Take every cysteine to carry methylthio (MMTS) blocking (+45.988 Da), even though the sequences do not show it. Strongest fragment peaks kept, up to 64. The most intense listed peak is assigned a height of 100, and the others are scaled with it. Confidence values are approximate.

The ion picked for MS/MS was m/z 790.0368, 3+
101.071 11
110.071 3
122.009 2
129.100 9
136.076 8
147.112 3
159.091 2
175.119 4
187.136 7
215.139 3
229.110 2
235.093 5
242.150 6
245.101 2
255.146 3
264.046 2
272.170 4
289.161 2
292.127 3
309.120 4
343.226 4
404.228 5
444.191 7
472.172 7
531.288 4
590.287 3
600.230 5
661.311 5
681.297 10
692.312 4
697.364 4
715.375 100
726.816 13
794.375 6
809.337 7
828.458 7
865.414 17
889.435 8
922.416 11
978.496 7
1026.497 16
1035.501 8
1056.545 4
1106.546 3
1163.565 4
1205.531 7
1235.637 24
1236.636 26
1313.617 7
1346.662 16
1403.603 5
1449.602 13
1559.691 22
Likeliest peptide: GKSEYEDILQCNNLPSSATPR (very strong)
Mods: only the fixed ones
Formula: C98H158N28O36S2
Calculated mass: 2367.0835 Da
Mass error: +2.1 ppm
Intensity explained: 39%
Backbone bonds with an ion: 10 of 20
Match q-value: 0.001
Assignments:
101.07	Q immonium
136.08	Y immonium
175.12	y1
255.15	b3-H2O
272.17	y2
531.29	y5
697.36	y7-H2O
715.38	y7
809.34	b7
828.46	y8
922.42	b8
1035.50	b9
1056.55	y10
1163.57	b10
1205.53	y11

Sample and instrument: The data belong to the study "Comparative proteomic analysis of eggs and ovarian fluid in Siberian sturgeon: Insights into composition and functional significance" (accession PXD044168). The biological source of the sample is Acipenser baerii. The peptides come from proteins digested with trypsin. Acquisition was done on Orbitrap Exploris 480.